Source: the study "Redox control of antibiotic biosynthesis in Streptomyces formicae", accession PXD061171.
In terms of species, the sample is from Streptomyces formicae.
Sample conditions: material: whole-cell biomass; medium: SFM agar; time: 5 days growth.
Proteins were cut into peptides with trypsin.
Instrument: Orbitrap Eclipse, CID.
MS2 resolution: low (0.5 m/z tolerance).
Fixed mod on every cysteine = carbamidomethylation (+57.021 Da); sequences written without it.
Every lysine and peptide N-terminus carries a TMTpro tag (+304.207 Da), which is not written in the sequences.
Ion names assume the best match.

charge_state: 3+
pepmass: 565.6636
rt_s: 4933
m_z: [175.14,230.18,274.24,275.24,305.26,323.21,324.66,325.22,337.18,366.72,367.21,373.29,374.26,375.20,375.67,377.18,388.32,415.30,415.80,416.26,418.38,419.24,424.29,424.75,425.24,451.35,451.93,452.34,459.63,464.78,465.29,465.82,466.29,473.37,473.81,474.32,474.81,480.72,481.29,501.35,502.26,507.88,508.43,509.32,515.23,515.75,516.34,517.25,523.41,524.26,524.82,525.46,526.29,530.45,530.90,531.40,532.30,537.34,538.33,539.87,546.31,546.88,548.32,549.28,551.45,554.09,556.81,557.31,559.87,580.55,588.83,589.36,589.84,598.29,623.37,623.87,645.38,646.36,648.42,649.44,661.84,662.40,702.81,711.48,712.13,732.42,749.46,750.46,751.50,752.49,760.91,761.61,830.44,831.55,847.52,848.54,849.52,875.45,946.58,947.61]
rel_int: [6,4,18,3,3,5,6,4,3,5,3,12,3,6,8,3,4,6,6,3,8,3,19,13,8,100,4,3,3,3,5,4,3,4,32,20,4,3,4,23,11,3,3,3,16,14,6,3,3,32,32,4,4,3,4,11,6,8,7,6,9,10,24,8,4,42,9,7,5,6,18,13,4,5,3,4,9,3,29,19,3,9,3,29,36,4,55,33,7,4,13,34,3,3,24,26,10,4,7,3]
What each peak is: 175.14: y1+ +R | 274.24: y2+ +V | 373.29: y3+ +V | 501.35: y4+ +Q | 648.42: y5+ +F | 749.46: y6+ +T | 848.54: y7+ +V | 424.75: y7++ | 418.38: b1+ +L | 531.40: b2+ +I | 645.38: b3+ +N | 847.52: b5+ +SD | 946.58: b6+ +V | 473.81: b6++ | 524.26: b7++ +T | 711.48: b10++ +FQV | 760.91: b11++ +V | 588.83: b8-H2O++ | 374.26: y3+ M+1 | 646.36: b3+ M+1 | 750.46: y6+ M+1 | 849.52: y7+ M+1 | 947.61: b6+ M+1
Plausible peptides: {"LINSDVTFQVVR": "99%"}
Backbone bonds with an ion: 10 of 11; Protein match: Putative lipoprotein (KY5_3557, A0A291QAS8); Protein positions: 341-352; Neutral mass: 1693.969 Da